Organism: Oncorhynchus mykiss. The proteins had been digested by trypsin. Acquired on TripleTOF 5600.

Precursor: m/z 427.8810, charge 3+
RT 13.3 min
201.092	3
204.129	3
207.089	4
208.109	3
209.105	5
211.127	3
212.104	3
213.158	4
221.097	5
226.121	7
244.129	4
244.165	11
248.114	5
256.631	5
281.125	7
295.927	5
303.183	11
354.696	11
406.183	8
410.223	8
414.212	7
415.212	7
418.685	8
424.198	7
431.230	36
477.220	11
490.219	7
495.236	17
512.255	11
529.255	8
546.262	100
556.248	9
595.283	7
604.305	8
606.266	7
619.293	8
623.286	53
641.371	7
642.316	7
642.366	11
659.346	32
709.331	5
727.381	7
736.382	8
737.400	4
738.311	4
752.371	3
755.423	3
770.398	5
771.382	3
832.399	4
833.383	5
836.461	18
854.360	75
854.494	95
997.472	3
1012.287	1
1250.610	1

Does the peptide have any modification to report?
No, none.

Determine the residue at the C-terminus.
R, arginine.

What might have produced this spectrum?
ANHTAQIDQQR
Confidence: almost certain

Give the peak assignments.
* 303.183 = y2
* 431.230 = y3
* 546.262 = y4
* 659.346 = y5
* 424.198 = b4
* 495.236 = b5
* 248.114 = b5²⁺
* 623.286 = b6
* 736.382 = b7
* 414.212 = y3-NH3
* 642.316 = y5-NH3
* 406.183 = b4-H2O
* 477.220 = b5-H2O
* 606.266 = b6-NH3
* 833.383 = b8-H2O

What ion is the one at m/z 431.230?
The peak at m/z 431.230 is the ion y3, which here means the last 3 residues (QQR), charge 1+.